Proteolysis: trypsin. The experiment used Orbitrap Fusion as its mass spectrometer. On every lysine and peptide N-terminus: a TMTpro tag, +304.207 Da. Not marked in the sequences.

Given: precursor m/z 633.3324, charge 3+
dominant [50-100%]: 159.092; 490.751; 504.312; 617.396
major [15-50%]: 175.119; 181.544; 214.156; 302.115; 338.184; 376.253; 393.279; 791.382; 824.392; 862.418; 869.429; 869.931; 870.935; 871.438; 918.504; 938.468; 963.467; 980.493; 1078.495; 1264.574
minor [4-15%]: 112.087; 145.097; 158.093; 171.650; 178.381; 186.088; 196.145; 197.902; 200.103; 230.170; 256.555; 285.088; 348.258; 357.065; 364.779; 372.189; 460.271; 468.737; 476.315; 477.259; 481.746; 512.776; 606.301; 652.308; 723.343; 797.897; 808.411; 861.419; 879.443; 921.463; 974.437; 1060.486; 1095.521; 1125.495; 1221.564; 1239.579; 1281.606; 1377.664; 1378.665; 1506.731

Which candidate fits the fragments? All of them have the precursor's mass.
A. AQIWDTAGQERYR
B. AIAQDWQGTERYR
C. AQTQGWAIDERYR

Choice A, AQIWDTAGQERYR.

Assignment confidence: high, 99%
Peak annotations:
175.119  y1
338.184  y2
808.411  y6
879.443  y7
980.493  y8
490.751  y8^2
1095.521  y9
1281.606  y10
376.253  b1
504.312  b2
617.396  b3
918.504  b5
158.093  y1-17
477.259  y3-17
606.301  y4-17
791.382  y6-17
862.418  y7-17
963.467  y8-17
481.746  y8-18^2
1078.495  y9-17
1264.574  y10-17
1377.664  y11-17
348.258  a1
476.315  a2
186.088  internal GQ
302.115  internal WD
112.087  Imm-R-17
159.092  Imm-W
1378.665  y11-17 iso1